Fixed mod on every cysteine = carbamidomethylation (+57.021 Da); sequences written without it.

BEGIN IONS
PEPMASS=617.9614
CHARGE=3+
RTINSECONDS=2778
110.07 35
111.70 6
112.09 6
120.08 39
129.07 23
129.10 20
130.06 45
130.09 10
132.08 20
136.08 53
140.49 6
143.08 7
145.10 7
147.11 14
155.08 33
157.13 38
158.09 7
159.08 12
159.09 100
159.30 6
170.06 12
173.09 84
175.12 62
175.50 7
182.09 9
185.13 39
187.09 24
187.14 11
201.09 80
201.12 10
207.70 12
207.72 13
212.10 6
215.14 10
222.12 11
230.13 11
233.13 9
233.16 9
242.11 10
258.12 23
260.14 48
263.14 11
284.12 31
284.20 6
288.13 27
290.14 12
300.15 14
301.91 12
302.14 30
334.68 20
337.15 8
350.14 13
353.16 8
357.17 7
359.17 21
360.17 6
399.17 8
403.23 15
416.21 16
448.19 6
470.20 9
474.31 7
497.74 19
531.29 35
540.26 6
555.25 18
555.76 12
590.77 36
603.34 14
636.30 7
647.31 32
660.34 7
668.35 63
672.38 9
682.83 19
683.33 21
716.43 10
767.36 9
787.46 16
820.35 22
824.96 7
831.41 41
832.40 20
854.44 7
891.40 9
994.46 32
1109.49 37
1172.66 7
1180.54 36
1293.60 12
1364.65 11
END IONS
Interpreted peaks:
- y1 +R, 175.12
- y2 +D, 290.14
- y3 +L, 403.23
- y4 +Q, 531.29
- y5 +H, 668.35
- y5²⁺, 334.68
- y6 +Y, 831.41
- y6²⁺, 416.21
- y7 +Y, 994.46
- y7²⁺, 497.74
- y8 +D, 1109.49
- y8²⁺, 555.25
- y9 +A, 1180.54
- y9²⁺, 590.77
- y10 +L, 1293.60
- y10²⁺, 647.31
- y11 +A, 1364.65
- y11²⁺, 682.83
- b2 +AE, 201.09
- b3 +T, 302.14
- y1-NH3, 158.09
- y12-NH3²⁺, 767.36
- b3-H2O, 284.12
- b4-H2O, 470.20
- a2, 173.09
- int AL-CO, 157.13
- int AL, 185.13
- int WA-CO, 230.13
- int WA, 258.12
- int TW-CO, 260.14
- int TW, 288.13
- int LAD, 300.15
- int ADY, 350.14
- int QLD, 357.17
- int TWA, 359.17
- imm(H), 110.07
- imm(R-NH3), 112.09
- imm(Y), 136.08
- imm(W), 159.09
- y11²⁺ 13C, 683.33
Proposed peptide: AETWALADYYHQLDR
Probability correct: 0.99
Close rivals: none in contention
PTMs: none
Chemical formula: C84H118N22O26
Calculated mass: 1850.8588 Da
Backbone bonds with an ion: 13 of 14
Stretches of unproven order: A1-E2

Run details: Enzyme used for proteolysis: trypsin. Acquisition details: instrument Q Exactive, fragmentation HCD.